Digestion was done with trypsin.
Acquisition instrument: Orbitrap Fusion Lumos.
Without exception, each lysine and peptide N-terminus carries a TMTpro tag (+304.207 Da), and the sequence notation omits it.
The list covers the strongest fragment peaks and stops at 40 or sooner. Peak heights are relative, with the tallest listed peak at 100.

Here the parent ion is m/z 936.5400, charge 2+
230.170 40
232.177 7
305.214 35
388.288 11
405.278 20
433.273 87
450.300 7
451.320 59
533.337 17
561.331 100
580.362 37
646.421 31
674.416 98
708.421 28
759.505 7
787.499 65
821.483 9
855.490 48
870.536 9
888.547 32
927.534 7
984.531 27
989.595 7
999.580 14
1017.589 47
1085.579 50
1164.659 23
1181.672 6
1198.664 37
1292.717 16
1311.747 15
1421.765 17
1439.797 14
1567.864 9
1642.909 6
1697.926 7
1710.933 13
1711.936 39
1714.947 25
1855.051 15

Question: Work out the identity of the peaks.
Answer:
| m/z | ion |
|---|---|
| 451.320 | y1 +K |
| 580.362 | y2 +E |
| 708.421 | y3 +Q |
| 855.490 | y4 +F |
| 984.531 | y5 +E |
| 1085.579 | y6 +T |
| 1198.664 | y7 +L |
| 1311.747 | y8 +I |
| 1439.797 | y9 +Q |
| 433.273 | b1 +Q |
| 561.331 | b2 +Q |
| 674.416 | b3 +I |
| 787.499 | b4 +L |
| 888.547 | b5 +T |
| 1017.589 | b6 +E |
| 1164.659 | b7 +F |
| 1292.717 | b8 +Q |
| 1421.765 | b9 +E |
| 870.536 | b5-18 |
| 999.580 | b6-18 |
| 405.278 | a1 |
| 533.337 | a2 |
| 646.421 | a3 |
| 759.505 | a4 |
| 989.595 | a6 |
| 927.534 | precursor-18(2+) |
| 305.214 | tag ion |

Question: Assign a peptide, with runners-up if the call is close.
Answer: QQILTEFQEK
Estimated confidence: 99%
Other candidates: none

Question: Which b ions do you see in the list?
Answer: b1, b2, b3, b4, b5, b6, b7, b8 and b9.

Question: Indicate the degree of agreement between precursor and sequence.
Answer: With a calculated m/z of 936.5398, the error comes to +0.3 ppm.

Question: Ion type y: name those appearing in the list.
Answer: y1, y2, y3, y4, y5, y6, y7, y8 and y9.

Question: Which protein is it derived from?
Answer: Serine protease inhibitor A3N (Serpina3n, Q91WP6), residues 145 to 154.